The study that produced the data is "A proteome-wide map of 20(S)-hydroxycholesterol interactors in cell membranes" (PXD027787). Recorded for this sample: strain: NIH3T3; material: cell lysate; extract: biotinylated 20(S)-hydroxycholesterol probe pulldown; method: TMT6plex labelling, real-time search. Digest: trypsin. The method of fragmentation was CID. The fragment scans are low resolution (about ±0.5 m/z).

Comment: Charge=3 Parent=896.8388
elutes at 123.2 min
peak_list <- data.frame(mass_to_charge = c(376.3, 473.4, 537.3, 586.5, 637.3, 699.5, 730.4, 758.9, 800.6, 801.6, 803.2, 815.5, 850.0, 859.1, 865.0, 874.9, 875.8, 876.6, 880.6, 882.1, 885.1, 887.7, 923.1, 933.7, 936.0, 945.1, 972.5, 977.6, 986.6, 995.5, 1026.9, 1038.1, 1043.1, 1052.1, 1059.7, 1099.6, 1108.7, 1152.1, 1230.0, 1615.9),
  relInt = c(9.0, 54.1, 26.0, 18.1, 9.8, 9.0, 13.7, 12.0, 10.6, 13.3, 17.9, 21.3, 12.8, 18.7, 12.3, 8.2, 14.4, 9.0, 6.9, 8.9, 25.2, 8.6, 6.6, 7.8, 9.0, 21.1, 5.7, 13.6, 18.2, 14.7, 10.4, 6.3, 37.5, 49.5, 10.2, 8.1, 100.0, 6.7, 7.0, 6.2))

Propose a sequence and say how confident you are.
[TMT6plex]-DQQK[TMT6plex]DAEGEGLSATTLLPK[TMT6plex]
Match confidence: very strong, 99%

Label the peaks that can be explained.
376.3 → y1
473.4 → y2
586.5 → y3
699.5 → y4
800.6 → y5
972.5 → y7
1059.7 → y8
1230.0 → y10
1615.9 → y14
537.3 → b5²⁺
637.3 → b7²⁺
730.4 → b9²⁺
758.9 → b10²⁺
815.5 → b11²⁺
859.1 → b12²⁺
945.1 → b14²⁺
995.5 → b15²⁺
1052.1 → b16²⁺
850.0 → b12-H2O²⁺
936.0 → b14-H2O²⁺
986.6 → b15-H2O²⁺
1043.1 → b16-H2O²⁺
1099.6 → b17-H2O²⁺ or y17-H2O²⁺
1108.7 → y17²⁺ or b17²⁺